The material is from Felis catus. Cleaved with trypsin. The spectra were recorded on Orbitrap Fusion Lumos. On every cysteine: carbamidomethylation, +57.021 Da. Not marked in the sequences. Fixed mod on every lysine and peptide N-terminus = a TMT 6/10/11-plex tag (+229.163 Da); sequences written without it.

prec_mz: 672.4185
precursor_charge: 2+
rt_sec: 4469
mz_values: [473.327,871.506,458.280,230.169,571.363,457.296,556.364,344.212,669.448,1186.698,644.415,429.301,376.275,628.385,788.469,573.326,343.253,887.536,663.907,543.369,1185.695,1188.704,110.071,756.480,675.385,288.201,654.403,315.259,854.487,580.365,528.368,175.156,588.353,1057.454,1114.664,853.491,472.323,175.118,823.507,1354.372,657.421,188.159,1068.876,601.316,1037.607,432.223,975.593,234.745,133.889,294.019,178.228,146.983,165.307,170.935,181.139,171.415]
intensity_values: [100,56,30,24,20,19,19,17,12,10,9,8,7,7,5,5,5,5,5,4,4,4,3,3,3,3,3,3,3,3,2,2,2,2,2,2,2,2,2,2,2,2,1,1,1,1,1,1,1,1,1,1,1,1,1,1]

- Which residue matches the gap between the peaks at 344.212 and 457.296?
  It works out to 113.084, which fits leucine or isoleucine (L/I) (residue mass 113.084).

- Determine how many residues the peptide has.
  Residue count: 8.

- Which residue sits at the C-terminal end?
  Lysine [K].

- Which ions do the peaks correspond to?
  376.275: y1 +K, 473.327: y2 +P, 588.353: y3 +D, 675.385: y4 +S, 788.469: y5 +L, 887.536: y6 +V, 344.212: b1 +N, 457.296: b2 +I, 556.364: b3 +V, 669.448: b4 +L, 756.480: b5 +S, 871.506: b6 +D, 853.491: b6-H2O, 854.487: b6-NH3, 429.301: a2, 528.368: a3, 663.907: p-NH3(2+), 230.169: tag ion

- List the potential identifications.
  * NIVLSDPK (99%)

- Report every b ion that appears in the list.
  b1, b2, b3, b4, b5 and b6.

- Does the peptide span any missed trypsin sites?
  No.

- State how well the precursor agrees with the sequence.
  Calculated m/z: 672.4186; error: -0.1 ppm.

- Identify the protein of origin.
  Enoyl-CoA hydratase domain-containing protein 3, mitochondrial (ECHDC3, A0ABI7XWY7), residues 49 to 56.